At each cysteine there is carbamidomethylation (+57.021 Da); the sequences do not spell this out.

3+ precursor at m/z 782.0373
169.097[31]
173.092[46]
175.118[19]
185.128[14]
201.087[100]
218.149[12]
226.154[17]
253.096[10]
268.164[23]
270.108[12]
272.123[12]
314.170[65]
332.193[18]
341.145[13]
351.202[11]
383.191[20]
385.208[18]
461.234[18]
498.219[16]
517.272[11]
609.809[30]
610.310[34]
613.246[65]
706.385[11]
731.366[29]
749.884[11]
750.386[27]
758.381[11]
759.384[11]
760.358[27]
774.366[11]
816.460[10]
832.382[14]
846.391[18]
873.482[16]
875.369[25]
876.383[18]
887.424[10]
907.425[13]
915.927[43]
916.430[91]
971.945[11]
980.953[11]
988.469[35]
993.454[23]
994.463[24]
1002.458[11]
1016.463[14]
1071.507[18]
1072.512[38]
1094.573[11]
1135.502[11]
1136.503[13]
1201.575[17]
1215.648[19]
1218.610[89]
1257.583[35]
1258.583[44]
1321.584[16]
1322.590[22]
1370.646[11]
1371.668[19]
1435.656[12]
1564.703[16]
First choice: AELAEPAVDDDPKFN[Deamidated]GNVENAK
Confidence in the match: 98%
Modifications: deamidation on N15; Matched intensity: 55%; Residues whose order the peaks leave open: A1-E2, P6-D11, P12-K13, G16-V18, A21-K22
Peak annotations: {"a(2)": 173.092, "b(2)": 201.087, "y(2)": 218.149, "int PAV": 268.164, "b(3)": 314.170, "y(3)": 332.193, "int PAVD": 383.191, "b(4)": 385.208, "y(4)": 461.234, "int PAVDD": 498.219, "y(11)(2+)": 609.809, "y(11)(2+) iso1": 610.310, "int PAVDDD": 613.246, "y(7)": 731.366, "y(8)": 846.391, "y(17)(2+)": 915.927, "y(17)(2+) iso1": 916.430, "y(9)": 993.454, "y(9) iso1": 994.463, "y(20)(2+)": 1072.512, "y(11)-NH3": 1201.575, "y(11)": 1218.610}

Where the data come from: Taxonomy: Mytilus edulis. Experimental condition: material: digestive gland mitochondria; extract: phosphoprotein enrichment; treatment: hypoxia-reoxygenation (10 min anoxia, 15 min reoxygenation). The proteins underwent trypsin digestion. Run on Q Exactive.